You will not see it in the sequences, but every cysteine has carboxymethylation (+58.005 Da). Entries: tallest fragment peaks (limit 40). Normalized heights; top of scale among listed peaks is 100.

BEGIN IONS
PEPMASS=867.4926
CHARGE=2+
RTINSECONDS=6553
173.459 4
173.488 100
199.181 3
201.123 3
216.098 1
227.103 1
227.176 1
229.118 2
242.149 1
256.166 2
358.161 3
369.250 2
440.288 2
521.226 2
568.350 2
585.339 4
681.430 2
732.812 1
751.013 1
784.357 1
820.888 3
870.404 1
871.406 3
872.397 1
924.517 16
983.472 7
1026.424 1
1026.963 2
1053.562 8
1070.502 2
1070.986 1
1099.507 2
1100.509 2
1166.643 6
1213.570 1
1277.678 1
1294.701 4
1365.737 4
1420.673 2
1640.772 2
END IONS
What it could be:
1. AALLAQLEPLEPEALR	0.90
PTMs: none
Calculated mass: 1732.9723 Da
Error: -1.0 ppm
Explained intensity: 25%
Residues the ladder does not order: A1-L3, P9-E11, P12-R16
Labelled peaks: 585.339: y5; 924.517: y8 +PLE; 1053.562: y9 +E; 1166.643: y10 +L; 1294.701: y11 +Q; 1365.737: y12 +A; 256.166: b3 +AAL; 369.250: b4 +L; 440.288: b5 +A; 568.350: b6 +Q; 681.430: b7 +L; 1277.678: y11-NH3

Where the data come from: Derived from Sus scrofa. Recorded for this sample: material: vocal fold; treatment: decellularized. Proteins were proteolysed with trypsin. Note that the instrument was Orbitrap Fusion.